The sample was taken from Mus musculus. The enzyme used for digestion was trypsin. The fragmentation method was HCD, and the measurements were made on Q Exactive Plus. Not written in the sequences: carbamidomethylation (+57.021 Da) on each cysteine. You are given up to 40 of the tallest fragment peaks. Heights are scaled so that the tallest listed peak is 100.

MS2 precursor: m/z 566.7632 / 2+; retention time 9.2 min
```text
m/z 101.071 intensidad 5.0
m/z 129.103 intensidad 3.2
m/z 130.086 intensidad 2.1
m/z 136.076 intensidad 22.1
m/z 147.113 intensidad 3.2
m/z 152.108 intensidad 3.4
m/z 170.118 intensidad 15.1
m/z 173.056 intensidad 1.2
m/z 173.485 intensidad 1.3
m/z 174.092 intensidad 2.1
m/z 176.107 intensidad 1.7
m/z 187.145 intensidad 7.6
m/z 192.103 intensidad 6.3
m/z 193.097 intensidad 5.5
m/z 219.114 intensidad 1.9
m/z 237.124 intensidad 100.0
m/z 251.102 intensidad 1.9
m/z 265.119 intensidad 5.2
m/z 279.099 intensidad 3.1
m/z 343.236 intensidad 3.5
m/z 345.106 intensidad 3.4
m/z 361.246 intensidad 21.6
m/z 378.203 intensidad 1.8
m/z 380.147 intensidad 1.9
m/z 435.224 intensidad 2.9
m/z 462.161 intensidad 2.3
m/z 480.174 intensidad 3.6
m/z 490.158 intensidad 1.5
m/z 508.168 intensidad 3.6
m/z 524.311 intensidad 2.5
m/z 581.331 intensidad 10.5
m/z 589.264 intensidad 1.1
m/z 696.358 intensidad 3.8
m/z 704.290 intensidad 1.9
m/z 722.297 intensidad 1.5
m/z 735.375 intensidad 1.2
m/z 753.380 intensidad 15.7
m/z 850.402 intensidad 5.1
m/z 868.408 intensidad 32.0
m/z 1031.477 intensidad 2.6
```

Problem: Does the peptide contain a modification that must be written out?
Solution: Yes, as follows: hydroxyisobutyrylation on K8.

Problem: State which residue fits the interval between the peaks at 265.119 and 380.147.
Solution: Gap: 115.028 | Match: aspartate (D) | Residue mass: 115.027

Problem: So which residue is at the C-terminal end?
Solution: Lysine, i.e. K.

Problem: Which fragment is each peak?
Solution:
mz,ion
147.113,y1+ +K
361.246,y2+ +K(hib)
524.311,y3+ +Y
581.331,y4+ +G
696.358,y5+ +D
753.380,y6+ +G
868.408,y7+ +D
1031.477,y8+ +Y
265.119,b2+ +TY
380.147,b3+ +D
129.103,y1-H2O+
130.086,y1-NH3+
343.236,y2-H2O+
735.375,y6-H2O+
850.402,y7-H2O+
237.124,a2+
173.056,int. DG
251.102,int. YD-CO
279.099,int. YD
345.106,int. DGDG
378.203,int. YK(hib)
435.224,int. GYK(hib)
136.076,Imm-Y

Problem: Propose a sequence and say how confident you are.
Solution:
1) TYDGDGYK(hib)K | probable, 90%

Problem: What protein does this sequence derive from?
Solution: Diphosphoinositol polyphosphate phosphohydrolase 1 (Nudt3, Q9JI46), residues 11 to 19.

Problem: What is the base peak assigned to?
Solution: What appears at m/z 237.124 is a2+, namely the first 2 residues (TY), charge 1+, minus CO.

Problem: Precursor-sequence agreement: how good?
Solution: Computed m/z 566.7615, giving +3.0 ppm error.